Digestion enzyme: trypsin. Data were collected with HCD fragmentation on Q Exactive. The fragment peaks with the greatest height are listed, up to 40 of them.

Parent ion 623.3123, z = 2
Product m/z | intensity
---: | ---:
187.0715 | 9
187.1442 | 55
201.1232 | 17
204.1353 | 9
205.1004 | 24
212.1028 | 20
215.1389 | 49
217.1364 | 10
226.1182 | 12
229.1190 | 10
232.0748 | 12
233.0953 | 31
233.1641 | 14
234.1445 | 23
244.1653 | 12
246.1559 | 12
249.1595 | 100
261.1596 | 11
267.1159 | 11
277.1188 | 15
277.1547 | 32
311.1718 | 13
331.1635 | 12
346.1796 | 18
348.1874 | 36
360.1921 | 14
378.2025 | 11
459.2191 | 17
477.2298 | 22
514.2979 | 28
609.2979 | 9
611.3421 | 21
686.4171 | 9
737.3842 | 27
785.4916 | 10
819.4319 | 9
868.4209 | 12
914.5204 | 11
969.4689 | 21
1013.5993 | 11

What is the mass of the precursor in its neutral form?
Multiplying (m/z − 1.00728) by 2 gives a neutral mass of 1244.610 Da.

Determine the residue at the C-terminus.
Lysine, K.

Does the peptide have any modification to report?
No reportable modification.

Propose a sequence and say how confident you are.
YLTMLFENSK - 99%

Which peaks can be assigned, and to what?
int(LT-CO)	187.1442
int(TM-CO)	205.1004
int(LT)	215.1389
int(TM)	233.0953
int(LF-CO)	233.1641
y2	234.1445
a2	249.1595
int(LF)	261.1596
int(FE)	277.1188
b2	277.1547
y3-NH3	331.1635
int(LTM)	346.1796
y3	348.1874
b3-H2O	360.1921
b3	378.2025
y4-H2O	459.2191
y4	477.2298
y6	737.3842
y7	868.4209
y8	969.4689

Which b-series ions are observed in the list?
b2 and b3.

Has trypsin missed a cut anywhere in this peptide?
None were missed.

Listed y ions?
y2, y3, y4, y6, y7 and y8.

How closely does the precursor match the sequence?
Compared with the calculated m/z (623.3128), the error amounts to -0.9 ppm.